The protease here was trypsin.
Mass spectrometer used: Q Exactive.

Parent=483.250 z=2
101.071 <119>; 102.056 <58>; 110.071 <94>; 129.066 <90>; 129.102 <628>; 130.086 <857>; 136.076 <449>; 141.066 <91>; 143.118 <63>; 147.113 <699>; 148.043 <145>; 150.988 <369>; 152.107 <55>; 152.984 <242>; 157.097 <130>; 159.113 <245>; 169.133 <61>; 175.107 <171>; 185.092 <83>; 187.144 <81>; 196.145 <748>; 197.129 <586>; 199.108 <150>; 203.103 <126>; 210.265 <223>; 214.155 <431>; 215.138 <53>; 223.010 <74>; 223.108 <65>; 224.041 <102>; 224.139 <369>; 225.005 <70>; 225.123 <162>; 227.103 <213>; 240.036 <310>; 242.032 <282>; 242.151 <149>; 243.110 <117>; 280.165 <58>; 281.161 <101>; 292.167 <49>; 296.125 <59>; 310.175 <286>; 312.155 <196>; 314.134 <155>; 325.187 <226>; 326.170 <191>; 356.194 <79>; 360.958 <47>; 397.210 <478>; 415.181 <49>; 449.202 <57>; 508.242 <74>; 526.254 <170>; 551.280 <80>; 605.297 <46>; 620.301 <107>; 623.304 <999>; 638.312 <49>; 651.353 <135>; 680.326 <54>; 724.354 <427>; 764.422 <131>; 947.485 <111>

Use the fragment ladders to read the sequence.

With a charge of 2+, the precursor at m/z 483.250 amounts to 964.485 Da as a neutral molecule.

The y-ion series, read from the C-terminus, with a start of 19.018 (water plus a proton):
y1 147.113: +128.095 = K
y2 310.175: +163.062 = Y
y3 397.210: +87.035 = S
y4 526.254: +129.044 = E
y5 623.304: +97.050 = P
y6 724.354: +101.050 = T
Remainder from the last y ion to MH+: 241.14 = tentatively L/I + Q, order unknown

So far the sequence reads {241.14}TPESYK, with masses in place of the unread parts.

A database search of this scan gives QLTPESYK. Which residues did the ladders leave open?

- QL: calculated 241.143, observed 241.14
Its calculated mass is 964.487 Da, and the precursor gives 964.485.

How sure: secure, 99%
Fragment matches: 147.11 y1+ | 310.18 y2+ | 397.21 y3+ | 526.25 y4+ | 623.30 y5+ | 312.16 y5++ | 724.35 y6+ | 242.15 b2+ | 129.10 y1-H2O+ | 130.09 y1-NH3+ | 292.17 y2-H2O+ | 508.24 y4-H2O+ | 605.30 y5-H2O+ | 224.14 b2-H2O+ | 225.12 b2-NH3+ | 325.19 b3-H2O+ | 326.17 b3-NH3+ | 551.28 b5-H2O+ | 638.31 b6-H2O+ | 101.07 a1+ | 214.16 a2+ | 187.14 internal LT-CO | 197.13 internal LT-H2O | 199.11 internal TP | 215.14 internal LT | 227.10 internal PE | 296.13 internal PES-H2O | 314.13 internal PES | 415.18 internal TPES | 102.06 imm E | 136.08 imm Y